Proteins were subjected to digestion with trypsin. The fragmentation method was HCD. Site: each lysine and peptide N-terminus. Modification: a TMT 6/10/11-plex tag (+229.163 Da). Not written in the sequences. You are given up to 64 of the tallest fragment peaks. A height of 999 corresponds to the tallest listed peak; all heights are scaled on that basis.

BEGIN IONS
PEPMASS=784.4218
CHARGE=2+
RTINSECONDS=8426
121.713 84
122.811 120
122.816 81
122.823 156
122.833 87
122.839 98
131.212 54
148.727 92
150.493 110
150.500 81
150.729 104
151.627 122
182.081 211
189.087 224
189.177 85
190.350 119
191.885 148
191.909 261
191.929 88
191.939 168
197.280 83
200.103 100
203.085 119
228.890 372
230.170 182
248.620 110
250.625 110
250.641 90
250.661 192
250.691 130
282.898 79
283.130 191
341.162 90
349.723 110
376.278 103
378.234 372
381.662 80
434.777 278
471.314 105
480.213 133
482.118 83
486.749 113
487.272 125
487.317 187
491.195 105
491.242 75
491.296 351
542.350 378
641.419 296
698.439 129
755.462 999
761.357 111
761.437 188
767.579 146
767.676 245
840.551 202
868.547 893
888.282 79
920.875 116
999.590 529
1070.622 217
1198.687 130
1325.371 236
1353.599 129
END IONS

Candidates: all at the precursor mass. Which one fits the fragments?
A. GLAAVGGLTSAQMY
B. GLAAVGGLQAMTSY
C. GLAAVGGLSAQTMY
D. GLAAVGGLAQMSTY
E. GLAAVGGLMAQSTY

E, sequence GLAAVGGLMAQSTY. The number of matched b and y ions is 7 for A, 8 for B, 7 for C, 9 for D and 11 for E.

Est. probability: 99%
Identified fragments:
755.462	b7
868.547	b8
999.590	b9
542.350	b4
641.419	b5
1070.622	b10
182.081	y1
840.551	a8
283.130	y2
230.170	intact tag
480.213	y4-H2O
1198.687	b11
698.439	b6
471.314	b3